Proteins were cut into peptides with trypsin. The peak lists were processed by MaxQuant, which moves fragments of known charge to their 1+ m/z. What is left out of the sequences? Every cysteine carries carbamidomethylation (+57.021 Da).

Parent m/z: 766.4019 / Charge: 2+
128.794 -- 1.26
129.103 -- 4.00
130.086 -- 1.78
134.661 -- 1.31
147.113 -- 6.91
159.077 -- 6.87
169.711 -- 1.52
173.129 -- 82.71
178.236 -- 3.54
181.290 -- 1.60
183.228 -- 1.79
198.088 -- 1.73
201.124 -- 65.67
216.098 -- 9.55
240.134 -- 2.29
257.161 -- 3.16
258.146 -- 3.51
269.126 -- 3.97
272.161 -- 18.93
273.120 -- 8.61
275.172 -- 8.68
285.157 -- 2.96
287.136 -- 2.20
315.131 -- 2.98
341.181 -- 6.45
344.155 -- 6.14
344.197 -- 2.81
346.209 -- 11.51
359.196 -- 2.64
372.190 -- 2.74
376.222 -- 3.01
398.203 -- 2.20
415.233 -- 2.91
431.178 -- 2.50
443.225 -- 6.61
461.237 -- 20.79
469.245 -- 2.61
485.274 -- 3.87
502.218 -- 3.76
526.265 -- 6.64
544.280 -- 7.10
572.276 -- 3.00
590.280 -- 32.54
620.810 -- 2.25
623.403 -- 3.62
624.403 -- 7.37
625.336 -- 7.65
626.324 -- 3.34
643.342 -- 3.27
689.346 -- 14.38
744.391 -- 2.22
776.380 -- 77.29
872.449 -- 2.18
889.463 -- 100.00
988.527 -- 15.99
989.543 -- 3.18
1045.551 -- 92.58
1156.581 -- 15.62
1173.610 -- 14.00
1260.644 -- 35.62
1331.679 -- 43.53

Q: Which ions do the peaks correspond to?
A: 889.463 y8, 1045.551 y10, 173.129 a2, 776.380 y7, 201.124 b2, 1331.679 y13, 1260.644 y12, 590.280 y5, 461.237 y4, 272.161 b3, 988.527 y9, 1156.581 y11-17, 689.346 y6, 1173.610 y11, 346.209 y3, 216.098 int(SQ), 275.172 y2, 273.120 int(SQG), 625.336 b7-18, 147.113 y1, 159.077 int(AS), 526.265 b6-18, 443.225 y4-18, 341.181 b4-18, 344.155 int(ASQG), 129.103 y1-18, 269.126 int(ASQ-18), 258.146 y2-17, 643.342 b7, 257.161 y2-18, 315.131 int(DAQ), 285.157 int(QGV), 372.190 int(SQGV), 359.196 b4, 469.245 b5-18, 431.178 int(SVED), 287.136 int(ASQ), 130.086 y1-17, 198.088 int(SQ-18)

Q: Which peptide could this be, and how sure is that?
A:
  TVASQGVISVEDAQK, 0.99

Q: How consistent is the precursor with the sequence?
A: The calculated m/z comes out at 766.4018, for an error of +0.2 ppm.

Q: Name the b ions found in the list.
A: b2, b3, b4 and b7.

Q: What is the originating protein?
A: Non-structural maintenance of chromosomes element 1 homolog (LOC113496630, A0A7E5VTS0, Trichoplusia ni), residues 14 to 28.

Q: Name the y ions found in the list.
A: y1, y2, y3, y4, y5, y6, y7, y8, y9, y10, y11, y12 and y13.